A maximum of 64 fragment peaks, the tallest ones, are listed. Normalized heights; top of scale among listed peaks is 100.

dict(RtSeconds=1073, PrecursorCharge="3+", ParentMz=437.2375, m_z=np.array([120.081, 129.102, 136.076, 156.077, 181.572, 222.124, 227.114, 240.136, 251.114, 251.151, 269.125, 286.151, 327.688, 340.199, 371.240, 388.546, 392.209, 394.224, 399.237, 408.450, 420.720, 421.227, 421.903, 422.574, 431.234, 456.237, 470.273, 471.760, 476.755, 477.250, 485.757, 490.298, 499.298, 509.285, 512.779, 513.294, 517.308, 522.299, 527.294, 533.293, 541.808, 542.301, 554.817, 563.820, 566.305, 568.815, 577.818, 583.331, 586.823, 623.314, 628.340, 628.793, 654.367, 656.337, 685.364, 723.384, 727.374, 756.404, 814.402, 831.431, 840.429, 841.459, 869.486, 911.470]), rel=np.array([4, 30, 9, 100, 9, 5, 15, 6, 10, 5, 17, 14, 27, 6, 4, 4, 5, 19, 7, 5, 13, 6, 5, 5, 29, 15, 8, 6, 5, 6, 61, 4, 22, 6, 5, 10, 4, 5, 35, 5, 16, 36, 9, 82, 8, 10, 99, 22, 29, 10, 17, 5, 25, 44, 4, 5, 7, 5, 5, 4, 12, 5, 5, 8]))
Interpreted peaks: {"156.077": "y1+", "227.114": "y2+", "340.199": "y3+", "583.331": "y5+", "654.367": "y6+", "327.688": "y6++", "392.209": "y7++", "840.429": "y8+", "420.720": "y8++", "911.470": "y9+", "456.237": "y9++", "512.779": "y10++", "394.224": "y11+++", "286.151": "b2+", "399.237": "b3+", "470.273": "b4+", "527.294": "b5+", "656.337": "b6+", "727.374": "b7+", "814.402": "b8+", "485.757": "b9++", "542.301": "b10++", "577.818": "b11++", "566.305": "y5-NH3+", "269.125": "b2-NH3+", "509.285": "b5-H2O+", "476.755": "b9-H2O++", "533.293": "b10-H2O++", "568.815": "b11-H2O++", "371.240": "a3+", "499.298": "a5+", "628.340": "a6+", "431.234": "p-H2O+++"}
ID: ERIAGEASRLAH
Confidence: 99%
PTMs: none
Calculated mass: 1308.6898 Da
Intensity explained: 69%
Backbone bonds with an ion: 11 of 11
Measured neutral mass: 1308.691 Da
Peptide ends: one end was not made by the enzyme

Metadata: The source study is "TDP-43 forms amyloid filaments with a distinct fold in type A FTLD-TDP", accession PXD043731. Species: Homo sapiens. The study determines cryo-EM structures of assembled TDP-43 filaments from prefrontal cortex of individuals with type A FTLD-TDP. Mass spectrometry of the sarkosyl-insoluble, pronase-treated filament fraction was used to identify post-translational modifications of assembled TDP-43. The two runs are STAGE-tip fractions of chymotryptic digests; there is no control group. Peptides were generated by digestion with chymotrypsin. The spectra come from Orbitrap Eclipse, and fragmentation was by HCD.